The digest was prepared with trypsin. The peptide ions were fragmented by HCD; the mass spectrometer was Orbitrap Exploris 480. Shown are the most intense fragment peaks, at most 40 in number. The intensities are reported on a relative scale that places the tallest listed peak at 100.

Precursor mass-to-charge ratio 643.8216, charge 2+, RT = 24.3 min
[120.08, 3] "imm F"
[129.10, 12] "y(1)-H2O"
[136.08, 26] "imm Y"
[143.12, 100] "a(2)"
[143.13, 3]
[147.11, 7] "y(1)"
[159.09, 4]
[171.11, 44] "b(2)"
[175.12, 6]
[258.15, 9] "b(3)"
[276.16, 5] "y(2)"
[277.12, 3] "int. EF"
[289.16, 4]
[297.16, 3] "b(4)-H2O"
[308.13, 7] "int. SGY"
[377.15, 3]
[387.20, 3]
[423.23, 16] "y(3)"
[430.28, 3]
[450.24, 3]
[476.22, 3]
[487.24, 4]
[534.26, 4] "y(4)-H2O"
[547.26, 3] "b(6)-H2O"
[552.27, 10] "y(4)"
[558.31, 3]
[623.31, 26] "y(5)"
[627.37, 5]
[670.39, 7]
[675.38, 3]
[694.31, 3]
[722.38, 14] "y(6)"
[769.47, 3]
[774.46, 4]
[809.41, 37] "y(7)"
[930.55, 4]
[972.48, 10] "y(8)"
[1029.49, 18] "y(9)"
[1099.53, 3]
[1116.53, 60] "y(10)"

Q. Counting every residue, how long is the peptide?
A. It has 12 residues.

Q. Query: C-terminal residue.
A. It is lysine (K).

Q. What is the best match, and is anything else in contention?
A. AVSGYSVAEFEK, very high, 99%

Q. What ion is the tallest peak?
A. m/z 143.12 is identified as a(2), representing the first 2 residues (AV), charge 1+, minus CO.